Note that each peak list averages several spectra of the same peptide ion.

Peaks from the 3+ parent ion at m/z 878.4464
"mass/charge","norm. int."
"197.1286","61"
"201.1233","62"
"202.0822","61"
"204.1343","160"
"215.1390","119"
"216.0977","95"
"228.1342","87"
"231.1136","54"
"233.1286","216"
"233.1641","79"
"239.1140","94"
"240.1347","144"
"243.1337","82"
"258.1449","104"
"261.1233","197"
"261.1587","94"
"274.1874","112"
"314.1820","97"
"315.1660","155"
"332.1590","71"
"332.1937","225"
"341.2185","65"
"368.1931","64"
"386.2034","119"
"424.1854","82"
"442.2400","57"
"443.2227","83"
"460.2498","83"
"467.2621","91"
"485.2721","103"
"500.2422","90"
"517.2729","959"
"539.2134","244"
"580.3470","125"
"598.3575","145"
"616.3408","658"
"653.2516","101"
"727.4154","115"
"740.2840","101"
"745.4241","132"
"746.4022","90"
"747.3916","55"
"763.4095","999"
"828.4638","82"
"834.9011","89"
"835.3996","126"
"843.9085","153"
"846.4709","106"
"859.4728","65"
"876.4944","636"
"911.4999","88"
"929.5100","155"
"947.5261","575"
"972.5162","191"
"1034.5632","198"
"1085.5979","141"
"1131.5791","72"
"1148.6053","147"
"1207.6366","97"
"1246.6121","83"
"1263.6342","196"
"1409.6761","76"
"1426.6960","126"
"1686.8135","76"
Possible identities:
1. EKQVLFTTPYYDNSALFVGQQGK (0.99)
Modifications: none | Molecular formula: C121H181N29O37 | Calculated monoisotopic mass: 2632.3173 Da | Bonds covered: 19 of 22 | Protein: Putative ABC transporter arginine-binding protein 2 (artI, P30859) | Taxon: Escherichia coli
Ion assignments: [(202.0822, "int NS"), (204.1343, "y2"), (228.1342, "int QV"), (233.1286, "int PY-CO"), (233.1641, "int LF-CO"), (240.1347, "b2-H2O"), (258.1449, "b2"), (261.1233, "int PY"), (261.1587, "int LF"), (314.1820, "y3-H2O"), (315.1660, "y3-NH3"), (332.1937, "y3"), (341.2185, "int QVL"), (368.1931, "b3-H2O"), (386.2034, "b3"), (424.1854, "int PYY"), (442.2400, "y4-H2O"), (443.2227, "y4-NH3"), (460.2498, "y4"), (467.2621, "b4-H2O"), (485.2721, "b4"), (500.2422, "y5-NH3"), (517.2729, "y5"), (539.2134, "int PYYD"), (580.3470, "b5-H2O"), (598.3575, "b5"), (616.3408, "y6"), (653.2516, "int PYYDN"), (727.4154, "b6-H2O"), (740.2840, "int PYYDNS"), (745.4241, "b6"), (763.4095, "y7"), (828.4638, "b7-H2O"), (834.9011, "b14-H2O++"), (835.3996, "b14-H2O++ 13C"), (843.9085, "b14++"), (846.4709, "b7"), (859.4728, "y8-NH3"), (876.4944, "y8"), (929.5100, "b8-H2O"), (947.5261, "b8"), (1034.5632, "y10"), (1131.5791, "y11-NH3"), (1148.6053, "y11"), (1207.6366, "b10"), (1246.6121, "y12-NH3"), (1263.6342, "y12"), (1409.6761, "y13-NH3"), (1426.6960, "y13"), (1686.8135, "b14")]

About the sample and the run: The sample was obtained from Escherichia coli. Peptides were fragmented with HCD.